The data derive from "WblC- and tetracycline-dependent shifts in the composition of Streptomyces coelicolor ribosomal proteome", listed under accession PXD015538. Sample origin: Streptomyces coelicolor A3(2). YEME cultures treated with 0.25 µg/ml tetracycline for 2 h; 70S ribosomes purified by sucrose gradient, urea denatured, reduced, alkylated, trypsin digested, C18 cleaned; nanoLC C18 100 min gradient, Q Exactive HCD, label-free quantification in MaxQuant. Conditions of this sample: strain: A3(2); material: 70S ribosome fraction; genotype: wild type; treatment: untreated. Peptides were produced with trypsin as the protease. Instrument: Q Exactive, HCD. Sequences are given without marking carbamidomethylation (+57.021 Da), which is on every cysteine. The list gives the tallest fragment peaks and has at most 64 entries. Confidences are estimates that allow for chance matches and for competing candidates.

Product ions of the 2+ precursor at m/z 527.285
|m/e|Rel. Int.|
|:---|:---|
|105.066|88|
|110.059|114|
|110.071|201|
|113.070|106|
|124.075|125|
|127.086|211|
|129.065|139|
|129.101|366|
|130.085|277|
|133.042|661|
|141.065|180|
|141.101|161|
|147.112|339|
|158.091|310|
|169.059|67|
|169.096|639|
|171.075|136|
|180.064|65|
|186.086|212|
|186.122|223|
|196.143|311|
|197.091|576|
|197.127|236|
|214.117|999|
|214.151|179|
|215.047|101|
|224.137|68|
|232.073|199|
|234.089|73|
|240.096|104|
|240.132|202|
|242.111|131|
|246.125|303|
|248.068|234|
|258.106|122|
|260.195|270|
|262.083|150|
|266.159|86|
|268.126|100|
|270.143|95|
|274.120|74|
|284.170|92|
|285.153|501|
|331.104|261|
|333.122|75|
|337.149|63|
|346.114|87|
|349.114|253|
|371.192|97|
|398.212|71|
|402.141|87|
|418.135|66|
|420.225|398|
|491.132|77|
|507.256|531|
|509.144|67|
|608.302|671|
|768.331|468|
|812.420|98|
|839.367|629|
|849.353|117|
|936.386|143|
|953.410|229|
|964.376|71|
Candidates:
- QIATEINHK: highly likely, 90%
Modified residues: none
Calculated mass: 1052.5615 Da
Share of listed intensity explained: 13%
Backbone bonds with an ion: 5 of 8
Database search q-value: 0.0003
Assigned peaks:
110.071,Imm-H
129.101,y1-18
130.085,y1-17
147.112,y1
214.151,a2
224.137,b2-18
266.159,y2-18
284.170,y2
371.192,y6^2+
398.212,y3
812.420,y7
Another precursor seems to contribute: VNACTSCIK (2+), giving b2 214.117, y2 260.195, b3 285.153, y3 420.225, y4 507.256, y5 608.302, y6 768.331, y7 839.367, y8 953.410